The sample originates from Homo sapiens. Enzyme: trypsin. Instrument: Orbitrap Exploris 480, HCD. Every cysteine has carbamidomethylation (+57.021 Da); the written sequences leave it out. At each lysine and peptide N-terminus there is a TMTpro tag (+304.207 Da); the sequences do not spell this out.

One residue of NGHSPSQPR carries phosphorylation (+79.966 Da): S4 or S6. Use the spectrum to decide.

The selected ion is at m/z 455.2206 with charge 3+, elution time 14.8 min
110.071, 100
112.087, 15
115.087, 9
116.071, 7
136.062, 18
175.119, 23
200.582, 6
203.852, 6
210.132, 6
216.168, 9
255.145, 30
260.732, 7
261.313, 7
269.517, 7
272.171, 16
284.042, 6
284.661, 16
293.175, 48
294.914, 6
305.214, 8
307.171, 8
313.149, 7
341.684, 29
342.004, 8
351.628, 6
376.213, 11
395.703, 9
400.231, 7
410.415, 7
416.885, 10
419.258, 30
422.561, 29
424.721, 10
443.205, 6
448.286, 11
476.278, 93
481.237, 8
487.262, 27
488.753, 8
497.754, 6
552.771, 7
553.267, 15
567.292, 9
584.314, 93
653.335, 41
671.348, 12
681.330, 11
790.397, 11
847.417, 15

When tested against y4 at 487.262 and y5 at 584.314, the placement at S4 holds and the placement at S6 does not. S4 bears the modification, and the peptide is NGHS[+79.9663]PSQPR.

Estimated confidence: 99%
Assigned peaks: y1 175.119 | y2 272.171 | y3 400.231 | y4 487.262 | y5 584.314 | b1 419.258 | b2 476.278 | b3^2+ 307.171 | y2-NH3 255.145 | y5-NH3 567.292 | y6-H3PO4 653.335 | y7-H3PO4 790.397 | y7-H3PO4^2+ 395.703 | y8-H3PO4 847.417 | b4-H3PO4^2+ 341.684 | b7-H3PO4^2+ 497.754 | a2 448.286 | p-H3PO4^3+ 422.561 | int PSQ 313.149 | imm(H) 110.071 | imm(R-NH3) 112.087 | tag ion 305.214